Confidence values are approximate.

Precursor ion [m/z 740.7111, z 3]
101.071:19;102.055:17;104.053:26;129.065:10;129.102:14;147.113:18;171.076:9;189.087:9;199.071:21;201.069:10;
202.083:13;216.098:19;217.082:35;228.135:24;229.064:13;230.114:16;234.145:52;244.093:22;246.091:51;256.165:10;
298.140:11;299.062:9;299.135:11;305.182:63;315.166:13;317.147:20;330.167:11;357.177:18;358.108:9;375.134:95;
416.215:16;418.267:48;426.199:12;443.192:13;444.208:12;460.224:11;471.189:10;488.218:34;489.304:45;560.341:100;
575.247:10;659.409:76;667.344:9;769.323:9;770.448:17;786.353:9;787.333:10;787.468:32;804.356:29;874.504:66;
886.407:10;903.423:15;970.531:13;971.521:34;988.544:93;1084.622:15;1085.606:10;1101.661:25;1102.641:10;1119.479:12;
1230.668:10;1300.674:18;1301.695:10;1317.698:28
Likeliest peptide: MNEISTQVSELNSQVAALASK (near certain)
Modified residues: none
Molecular formula: C92H158N26O35S
Calculated monoisotopic mass: 2219.1104 Da
Error: +0.5 ppm
Source protein: Major outer membrane lipoprotein Lpp (lpp, Q9KNA6)
Protein's organism: Vibrio cholerae
Neutral mass: 2219.111 Da
Order taken from the database: M1-N2, T6-Q7, E10-L11
Ions assigned: 101.071 is imm(Q), 102.055 is imm(E), 104.053 is imm(M), 129.102 is y1-H2O+, 147.113 is y1+, 171.076 is internal ST-H2O, 189.087 is internal ST, 199.071 is internal SE-H2O, 202.083 is internal NS, 216.098 is internal SQ, 217.082 is internal SE, 228.135 is internal QV, 229.064 is b2-NH3+, 230.114 is internal TQ, 234.145 is y2+, 244.093 is internal NE, 246.091 is b2+, 256.165 is internal AAL, 299.135 is internal STQ-H2O, 305.182 is y3+, 315.166 is internal QVS, 317.147 is internal STQ, 330.167 is internal EIS, 357.177 is internal NEI, 358.108 is b3-NH3+, 375.134 is b3+, 416.215 is internal STQV, 418.267 is y4+, 444.208 is internal NEIS, 460.224 is a4+, 471.189 is b4-NH3+, 488.218 is b4+, 489.304 is y5+, 560.341 is y6+, 575.247 is b5+, 659.409 is y7+, 770.448 is y8-NH3+, 786.353 is b7-H2O+, 787.333 is b7-NH3+, 787.468 is y8+, 804.356 is b7+, 874.504 is y9+, 903.423 is b8+, 970.531 is y10-H2O+, 971.521 is y10-NH3+, 988.544 is y10+, 1230.668 is y12+, 1300.674 is y13-NH3+, 1317.698 is y13+

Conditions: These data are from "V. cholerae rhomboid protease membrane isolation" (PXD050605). The sample material stems from Vibrio cholerae O1 biovar El Tor str. N16961. Sample details: strain: N16961; material: membrane fraction; fraction: gel band 10. Proteins were proteolysed with trypsin. Data were collected on Orbitrap Fusion Lumos.